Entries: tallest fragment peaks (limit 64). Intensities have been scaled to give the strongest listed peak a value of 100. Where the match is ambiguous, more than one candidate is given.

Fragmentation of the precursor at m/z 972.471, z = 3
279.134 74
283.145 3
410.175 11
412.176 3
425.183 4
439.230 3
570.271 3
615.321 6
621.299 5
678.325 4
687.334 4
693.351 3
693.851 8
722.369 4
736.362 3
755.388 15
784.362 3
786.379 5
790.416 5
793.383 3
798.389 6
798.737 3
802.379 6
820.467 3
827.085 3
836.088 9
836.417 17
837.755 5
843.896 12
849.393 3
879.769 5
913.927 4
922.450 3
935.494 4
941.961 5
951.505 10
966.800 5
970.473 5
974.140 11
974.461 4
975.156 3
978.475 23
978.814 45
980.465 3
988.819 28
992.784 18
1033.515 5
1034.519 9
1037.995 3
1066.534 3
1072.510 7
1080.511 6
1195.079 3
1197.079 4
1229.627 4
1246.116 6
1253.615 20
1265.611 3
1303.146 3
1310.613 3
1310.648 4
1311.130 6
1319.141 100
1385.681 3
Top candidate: YFNPVGAHESGLIGEDPVGKPNNLMPY (prob. 99%)
Formula: C132H195N33O40S
Calculated monoisotopic mass: 2914.3960 Da
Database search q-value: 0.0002
Measured neutral mass: 2914.391 Da
Order not fixed by the main ion series: Y1-F2, P4-V5, A7-I13, G14-E15, P17-V18, P21-N23, P26-Y27
Ion assignments: y2 279.134 | a2 283.145 | y3 410.175 | b3 425.183 | internal PNNL 439.230 | internal PNNLM 570.271 | y11++ 615.321 | b5 621.299 | b6 678.325 | b13++ 693.351 | b15++ 786.379 | b16++ 843.896 | b18++ 941.961 | prec-NH3+++ 966.800 | b19++ 970.473 | y9 1033.515 | b20++ 1034.519 | b23++ 1197.079 | y11 1229.627 | y24++ 1246.116 | b24++ 1253.615 | y25++ 1303.146 | b25-NH3++ 1310.613 | b25++ 1319.141 | b13 1385.681

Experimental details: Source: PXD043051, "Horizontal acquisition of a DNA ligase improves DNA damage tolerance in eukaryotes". Source organism: Adineta vaga. Sample conditions: material: whole animal soluble protein extract. Enzymatic digestion was performed using trypsin. Instrument: timsTOF Pro.